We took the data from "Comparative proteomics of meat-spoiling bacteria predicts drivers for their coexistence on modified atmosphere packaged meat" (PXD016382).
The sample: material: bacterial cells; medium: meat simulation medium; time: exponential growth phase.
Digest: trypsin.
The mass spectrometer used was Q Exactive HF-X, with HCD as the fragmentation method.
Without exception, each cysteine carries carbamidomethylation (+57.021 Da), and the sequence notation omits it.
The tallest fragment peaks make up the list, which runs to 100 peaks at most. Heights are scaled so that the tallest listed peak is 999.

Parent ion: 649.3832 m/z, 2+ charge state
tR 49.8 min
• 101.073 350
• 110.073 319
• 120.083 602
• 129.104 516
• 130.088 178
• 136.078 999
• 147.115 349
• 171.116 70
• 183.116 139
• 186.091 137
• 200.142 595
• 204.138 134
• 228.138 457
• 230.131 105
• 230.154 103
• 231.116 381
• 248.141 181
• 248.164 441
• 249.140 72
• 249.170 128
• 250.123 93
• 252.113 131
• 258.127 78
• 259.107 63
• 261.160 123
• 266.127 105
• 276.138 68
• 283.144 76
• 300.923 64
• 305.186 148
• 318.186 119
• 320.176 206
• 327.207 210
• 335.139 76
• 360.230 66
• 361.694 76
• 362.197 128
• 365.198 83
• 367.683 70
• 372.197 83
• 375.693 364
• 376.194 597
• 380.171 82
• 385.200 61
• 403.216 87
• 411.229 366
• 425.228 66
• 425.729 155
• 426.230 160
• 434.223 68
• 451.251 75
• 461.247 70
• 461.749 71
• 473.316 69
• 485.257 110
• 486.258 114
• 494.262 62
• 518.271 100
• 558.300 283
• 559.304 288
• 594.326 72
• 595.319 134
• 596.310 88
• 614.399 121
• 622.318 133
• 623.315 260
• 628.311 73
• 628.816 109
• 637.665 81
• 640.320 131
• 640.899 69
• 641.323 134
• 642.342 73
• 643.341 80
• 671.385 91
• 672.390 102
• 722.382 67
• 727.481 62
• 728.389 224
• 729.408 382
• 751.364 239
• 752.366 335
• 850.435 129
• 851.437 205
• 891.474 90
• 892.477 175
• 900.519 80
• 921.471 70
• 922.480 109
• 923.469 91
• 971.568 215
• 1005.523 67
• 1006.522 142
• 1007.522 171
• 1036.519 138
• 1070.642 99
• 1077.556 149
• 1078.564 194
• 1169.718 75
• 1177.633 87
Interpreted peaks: 147.12 y1 +K; 261.16 y2 +N; 360.23 y3 +V; 473.32 y4 +L; 971.57 y9; 1070.64 y10 +V; 228.14 b2 +NL; 327.21 b3 +V; 129.10 y1-H2O; 130.09 y1-NH3; 200.14 a2
Top hit: NLVAAENILVNK
Confidence: 0.90
Modified residues: none; Formula: C57H100N16O18; Theoretical neutral mass: 1296.7402 Da; Precursor mass error: +9.0 ppm; Explained intensity: 17%; Backbone bonds with an ion: 6 of 11; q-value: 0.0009; Order taken from the database: N1-L2, A4-I8
Looks chimeric with: QFLNHQVANYGLFYTK [z=3] - 248.16 y2; 276.14 b2; 411.23 y3; 558.30 y4; 671.39 y5; 891.47 y7; 1005.52 y8